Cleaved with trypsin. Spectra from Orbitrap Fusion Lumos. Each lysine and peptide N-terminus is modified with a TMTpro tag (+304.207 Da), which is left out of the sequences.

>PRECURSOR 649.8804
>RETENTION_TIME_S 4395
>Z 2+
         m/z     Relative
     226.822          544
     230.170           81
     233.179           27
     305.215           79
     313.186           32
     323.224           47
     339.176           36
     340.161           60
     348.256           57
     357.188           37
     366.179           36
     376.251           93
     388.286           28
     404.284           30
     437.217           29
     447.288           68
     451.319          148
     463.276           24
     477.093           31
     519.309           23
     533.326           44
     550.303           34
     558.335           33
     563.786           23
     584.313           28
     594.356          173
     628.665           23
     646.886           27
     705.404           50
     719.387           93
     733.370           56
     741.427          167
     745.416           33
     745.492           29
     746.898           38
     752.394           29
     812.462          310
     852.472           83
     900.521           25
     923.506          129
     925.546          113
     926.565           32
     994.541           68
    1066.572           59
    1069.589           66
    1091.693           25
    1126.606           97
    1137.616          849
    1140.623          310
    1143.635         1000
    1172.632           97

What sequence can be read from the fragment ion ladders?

Converting the precursor at m/z 649.8804 (2+) to neutral mass gives 1297.746 Da.

Stepping through the y ions from the C-terminus, beginning from water plus a proton (19.018):
y ion 558.335: +539.317 = unidentified residues
y ion 705.404: +147.069 = F
y ion 852.472: +147.068 = F
y ion 923.506: +71.034 = A
Intact peptide (MH+) less the final y ion: 375.25 = A with the terminal +304.21

Stepping through the b ions from the N-terminus, beginning from a proton (1.007):
b1 376.251: +375.244 = A with the terminal +304.21
b2 447.288: +71.037 = A
b3 594.356: +147.068 = F
b4 741.427: +147.071 = F
b5 812.462: +71.035 = A
b6 925.546: +113.084 = L/I
End of the b ladder to MH+ - H2O: 355.20 = unidentified residues

Partial sequence: AAFFAL<gap 355.20>. L is written for L/I.

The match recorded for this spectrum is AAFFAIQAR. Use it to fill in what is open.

- QAR: calculated 355.197, observed 355.20
The peptide's calculated mass is 1297.747 Da.

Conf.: 99%
Ion assignments: whole tag at 305.215, int. AIQ at 313.186, a(1) at 348.256, y(3)-NH3 at 357.188, int. AFF at 366.179, b(1) at 376.251, int. AFFA at 437.217, b(2) at 447.288, y(5) at 558.335, b(3) at 594.356, y(6) at 705.404, b(4) at 741.427, b(5) at 812.462, y(7) at 852.472, y(8) at 923.506, b(6) at 925.546